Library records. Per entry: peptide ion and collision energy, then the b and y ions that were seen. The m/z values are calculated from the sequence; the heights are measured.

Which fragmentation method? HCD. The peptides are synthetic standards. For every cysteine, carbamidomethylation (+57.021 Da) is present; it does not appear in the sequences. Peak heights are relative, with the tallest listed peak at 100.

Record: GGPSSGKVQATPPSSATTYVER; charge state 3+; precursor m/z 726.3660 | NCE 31
175.1190	4	y1
212.1030	1	b3
299.1350	1	b4
386.1670	2	b5
399.7089	1	b9²⁺
435.2274	2	b10²⁺
485.7513	2	b11²⁺
534.2776	1	b12²⁺
555.7749	10	y10²⁺
566.2933	2	y4
571.2834	2	b7
604.3013	100	y11²⁺
667.3409	3	y5
670.3519	4	b8
768.3887	5	y6
798.4105	2	b9
839.4258	4	y7
869.4476	4	b10
926.4578	7	y8
939.9814	1	y18²⁺
970.4952	19	b11
1013.4898	7	y9
1110.5426	19	y10
1207.5953	16	y11

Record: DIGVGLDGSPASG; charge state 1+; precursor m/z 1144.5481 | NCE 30
163.0713	2	y2
229.1183	10	b2
234.1084	3	y3
286.1397	49	b3
331.1612	100	y4
385.2082	22	b4
418.1932	10	y5
442.2296	37	b5
475.2147	3	y6
555.3137	15	b6
590.2416	4	y7
670.3406	4	b7
703.3257	3	y8
727.3621	5	b8
760.3472	7	y9
814.3941	12	b9
859.4156	1	y10
916.4371	4	y11
982.4840	1	b11

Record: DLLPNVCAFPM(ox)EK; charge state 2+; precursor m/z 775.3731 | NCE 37
147.1128	6	y1
229.1183	62	b2
276.1554	9	y2
342.2024	4	b3
423.1908	8	y3
439.2551	1	b4
520.2436	100	y4
604.7756	7	y10²⁺
661.3176	9	y11²⁺
667.3120	20	y5
738.3491	12	y6
898.3798	22	y7
997.4482	11	y8
1111.4911	7	y9
1127.5554	1	b10
1208.5438	9	y10

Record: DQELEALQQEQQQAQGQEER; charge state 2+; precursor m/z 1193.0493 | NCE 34
175.1190	30	y1
244.0928	73	b2
304.1616	29	y2
373.1354	100	b3
433.2041	26	y3
486.2195	38	b4
561.2627	10	y4
615.2620	18	b5
618.2842	97	y5
686.2991	49	b6
746.3428	50	y6
799.3832	20	b7
817.3799	76	y7
927.4418	5	b8
945.4385	42	y8
1055.5004	11	b9
1073.4971	41	y9
1184.5430	19	b10
1201.5557	52	y10
1330.5981	58	y11
1458.6567	72	y12
1568.7188	10	b13
1586.7153	49	y13
1699.7994	36	y14
1770.8365	25	y15

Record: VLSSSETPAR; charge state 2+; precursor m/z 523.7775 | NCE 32
175.1190	2	y1
213.1598	22	b2
300.1918	4	b3
343.2088	6	y3
444.2565	10	y4
573.2991	6	y5
660.3311	14	y6
747.3632	16	y7
834.3952	100	y8
947.4792	8	y9

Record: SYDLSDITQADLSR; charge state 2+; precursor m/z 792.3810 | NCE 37
175.1190	17	y1
251.1026	48	b2
262.1510	9	y2
366.1296	100	b3
375.2350	51	y3
479.2137	5	b4
490.2620	13	y4
561.2991	19	y5
566.2457	1	b5
681.2726	1	b6
689.3577	16	y6
790.4053	60	y7
903.4894	36	y8
1018.5164	29	y9
1105.5483	55	y10
1218.6324	13	y11
1333.6594	15	y12

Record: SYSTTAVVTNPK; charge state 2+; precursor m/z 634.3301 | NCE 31
147.1128	26	y1
244.1656	39	y2
251.1026	59	b2
338.1347	19	b3
358.2085	15	y3
459.2562	26	y4
558.3246	44	y5
657.3930	52	y6
728.4301	59	y7
829.4778	50	y8
930.5255	39	y9
1017.5575	100	y10

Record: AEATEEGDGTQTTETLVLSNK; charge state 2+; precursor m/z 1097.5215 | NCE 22
348.1878	61	y3
461.2718	100	y4
560.3402	31	y5
631.2570	18	b6
774.4720	17	y7
803.3054	31	b8
846.9180	14	y16²⁺
911.4393	22	y17²⁺
961.3745	19	b10
961.9631	26	y18²⁺
997.4816	44	y19²⁺
1004.5623	26	y9
1105.6100	29	y10
1233.6685	30	y11
1334.7162	24	y12
1391.7377	55	y13
1506.7646	25	y14
1563.7860	61	y15
1634.7028	16	b16
1692.8286	24	y16
1733.7712	34	b17
1846.8552	27	b18